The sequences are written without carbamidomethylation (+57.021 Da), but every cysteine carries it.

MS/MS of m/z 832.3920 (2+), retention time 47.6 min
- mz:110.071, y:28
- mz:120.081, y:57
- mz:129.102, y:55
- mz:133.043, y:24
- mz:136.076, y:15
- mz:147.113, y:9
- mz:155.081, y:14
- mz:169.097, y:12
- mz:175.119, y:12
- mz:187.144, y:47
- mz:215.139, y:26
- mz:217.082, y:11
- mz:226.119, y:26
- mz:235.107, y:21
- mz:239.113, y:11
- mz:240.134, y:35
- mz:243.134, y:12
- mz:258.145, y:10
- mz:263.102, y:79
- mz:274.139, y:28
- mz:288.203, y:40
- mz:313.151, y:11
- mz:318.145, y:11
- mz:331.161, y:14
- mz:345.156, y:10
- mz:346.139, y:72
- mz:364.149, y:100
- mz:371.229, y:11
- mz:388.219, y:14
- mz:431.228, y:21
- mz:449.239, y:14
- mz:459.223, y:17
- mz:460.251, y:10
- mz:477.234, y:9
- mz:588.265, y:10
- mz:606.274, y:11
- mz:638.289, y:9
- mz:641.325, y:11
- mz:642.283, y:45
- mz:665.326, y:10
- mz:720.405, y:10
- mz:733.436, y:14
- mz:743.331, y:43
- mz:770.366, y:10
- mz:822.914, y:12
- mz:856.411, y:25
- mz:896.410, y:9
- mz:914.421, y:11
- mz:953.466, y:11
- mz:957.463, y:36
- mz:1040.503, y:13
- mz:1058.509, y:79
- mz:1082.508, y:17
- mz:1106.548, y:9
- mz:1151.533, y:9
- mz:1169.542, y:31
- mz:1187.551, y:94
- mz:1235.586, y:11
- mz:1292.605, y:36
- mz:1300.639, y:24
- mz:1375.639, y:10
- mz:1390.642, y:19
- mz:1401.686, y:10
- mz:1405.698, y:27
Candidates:
1) EEIGGEDDVFIGDIR (0.90)
Calculated mass: 1662.7737 Da
Precursor mass error: -2.6 ppm
Protein: RNB domain-containing protein (HID58_091998, A0ABQ7X042)
Order taken from the database: G5-V9, F10-I11, G12-D13
Annotated peaks: 120.08: Imm-F; 175.12: y1; 288.20: y2; 460.25: y4; 638.29: y12-NH3++; 720.41: y6; 1235.59: y11; 1292.61: y12; 1405.70: y13

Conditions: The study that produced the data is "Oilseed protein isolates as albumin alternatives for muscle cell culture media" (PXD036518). Recorded for this sample: organism: Brassica napus; material: rapeseed protein isolate; extract: alkaline extraction, acid precipitation, soluble at pH 7.2, ultrafiltration 3 kDa. Digestion protease: trypsin. Instrument: Orbitrap Exploris 480 (fragmentation by HCD).